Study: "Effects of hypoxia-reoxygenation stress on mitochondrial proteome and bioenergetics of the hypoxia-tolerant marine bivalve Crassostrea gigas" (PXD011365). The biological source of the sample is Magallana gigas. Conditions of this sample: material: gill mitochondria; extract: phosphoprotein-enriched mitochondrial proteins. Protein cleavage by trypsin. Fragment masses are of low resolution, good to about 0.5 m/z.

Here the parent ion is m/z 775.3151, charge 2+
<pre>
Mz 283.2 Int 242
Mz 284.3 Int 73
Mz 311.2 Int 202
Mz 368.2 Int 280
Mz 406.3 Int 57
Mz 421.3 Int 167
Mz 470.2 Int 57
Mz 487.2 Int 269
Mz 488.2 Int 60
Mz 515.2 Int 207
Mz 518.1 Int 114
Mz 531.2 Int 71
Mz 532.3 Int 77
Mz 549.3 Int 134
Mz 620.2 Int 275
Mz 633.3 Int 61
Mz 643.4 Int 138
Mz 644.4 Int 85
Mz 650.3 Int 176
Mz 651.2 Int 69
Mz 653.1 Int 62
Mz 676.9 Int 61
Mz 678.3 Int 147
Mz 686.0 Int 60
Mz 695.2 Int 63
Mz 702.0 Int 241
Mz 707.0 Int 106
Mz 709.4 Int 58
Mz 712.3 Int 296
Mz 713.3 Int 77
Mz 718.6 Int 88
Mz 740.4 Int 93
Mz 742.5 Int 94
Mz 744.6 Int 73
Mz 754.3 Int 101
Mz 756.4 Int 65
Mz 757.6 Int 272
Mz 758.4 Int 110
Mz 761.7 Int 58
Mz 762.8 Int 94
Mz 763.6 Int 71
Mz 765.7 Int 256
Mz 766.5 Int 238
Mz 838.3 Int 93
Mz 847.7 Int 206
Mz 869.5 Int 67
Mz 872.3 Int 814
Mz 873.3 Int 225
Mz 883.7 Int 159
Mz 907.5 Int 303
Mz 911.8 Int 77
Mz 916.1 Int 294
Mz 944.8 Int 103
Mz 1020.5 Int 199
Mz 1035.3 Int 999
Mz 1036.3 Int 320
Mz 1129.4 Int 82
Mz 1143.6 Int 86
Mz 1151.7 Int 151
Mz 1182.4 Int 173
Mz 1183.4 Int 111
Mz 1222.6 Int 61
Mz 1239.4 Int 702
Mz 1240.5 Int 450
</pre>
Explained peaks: {"421.3": "y4", "549.3": "y5 +Q", "712.3": "y6 +Y", "872.3": "y7 +C[+57.0215]", "1035.3": "y8 +Y", "518.1": "y8 2+", "1182.4": "y9 +F", "1239.4": "y10 +G", "620.2": "y10 2+", "702.0": "y11 2+ +Y", "311.2": "b2 +FY", "368.2": "b3 +G", "515.2": "b4 +F", "678.3": "b5 +Y", "838.3": "b6 +C[+57.0215]", "1129.4": "b8 +YQ", "531.2": "y5-H2O", "532.3": "y5-NH3", "695.2": "y6-NH3", "283.2": "a2", "487.2": "a4", "650.3": "a5", "713.3": "y6 iso1", "873.3": "y7 iso1", "1036.3": "y8 iso1", "1183.4": "y9 iso1", "1240.5": "y10 iso1"}
Best candidate: FYGFYC[+57.0215]YQC[+57.0215]GGK [confident]
PTMs: carbamidomethylation on C6 and carbamidomethylation on C9
Molecular formula: C72H92N16O19S2
Intensity explained: 62%
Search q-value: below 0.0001
Order not shown by the fragments: C9-K12